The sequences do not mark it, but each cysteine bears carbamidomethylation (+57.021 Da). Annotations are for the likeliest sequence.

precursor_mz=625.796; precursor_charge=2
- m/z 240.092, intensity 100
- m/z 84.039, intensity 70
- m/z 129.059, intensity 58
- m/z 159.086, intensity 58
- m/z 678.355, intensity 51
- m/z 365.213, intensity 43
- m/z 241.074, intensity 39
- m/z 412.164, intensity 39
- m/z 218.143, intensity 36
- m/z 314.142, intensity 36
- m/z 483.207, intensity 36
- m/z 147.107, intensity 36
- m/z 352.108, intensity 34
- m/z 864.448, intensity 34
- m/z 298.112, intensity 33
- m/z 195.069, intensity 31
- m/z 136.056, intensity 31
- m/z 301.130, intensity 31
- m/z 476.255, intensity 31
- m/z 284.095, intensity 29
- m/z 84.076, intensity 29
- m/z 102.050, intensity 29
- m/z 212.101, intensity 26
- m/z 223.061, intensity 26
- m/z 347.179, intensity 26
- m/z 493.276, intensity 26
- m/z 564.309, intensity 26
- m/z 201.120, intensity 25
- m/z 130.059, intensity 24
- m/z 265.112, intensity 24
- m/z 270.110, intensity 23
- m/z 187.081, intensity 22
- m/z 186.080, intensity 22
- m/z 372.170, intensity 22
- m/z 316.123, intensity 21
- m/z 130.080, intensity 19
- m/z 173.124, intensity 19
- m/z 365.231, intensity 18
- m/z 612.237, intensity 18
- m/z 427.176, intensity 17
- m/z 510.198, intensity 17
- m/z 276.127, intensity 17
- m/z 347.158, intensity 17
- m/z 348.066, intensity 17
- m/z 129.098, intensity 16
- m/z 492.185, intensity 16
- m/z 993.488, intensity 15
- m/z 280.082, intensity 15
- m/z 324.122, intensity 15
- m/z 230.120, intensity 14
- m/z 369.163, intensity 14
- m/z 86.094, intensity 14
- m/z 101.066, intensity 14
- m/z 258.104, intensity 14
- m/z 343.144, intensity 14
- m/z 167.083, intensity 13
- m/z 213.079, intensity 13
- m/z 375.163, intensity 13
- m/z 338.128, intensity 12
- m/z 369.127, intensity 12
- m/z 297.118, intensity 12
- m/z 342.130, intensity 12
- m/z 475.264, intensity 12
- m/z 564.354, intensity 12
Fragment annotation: 365.213: y3+ +FAK, 493.276: y4+ +Q, 564.309: y5+ +A, 678.355: y6+ +N, 864.448: y7+ +W, 993.488: y8+ +E, 258.104: b2+ +EQ, 201.120: y2-NH3+, 475.264: y4-H2O+, 476.255: y4-NH3+
ID: EQEWNAQFAK - very high
PTMs: none | Calculated monoisotopic mass: 1249.5728 Da | Matched intensity: 17% | Taxon: Bacillus subtilis | Neutral mass: 1249.577 Da | Order not fixed by the main ion series: E1-Q2, F8-K10

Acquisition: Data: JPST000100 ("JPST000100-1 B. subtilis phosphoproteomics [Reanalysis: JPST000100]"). In terms of species, the sample is from Bacillus subtilis. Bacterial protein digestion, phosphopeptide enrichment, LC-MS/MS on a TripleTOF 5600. Conditions of this sample: extract: phosphopeptide enrichment. Digested with trypsin. Acquisition was done on TripleTOF 5600.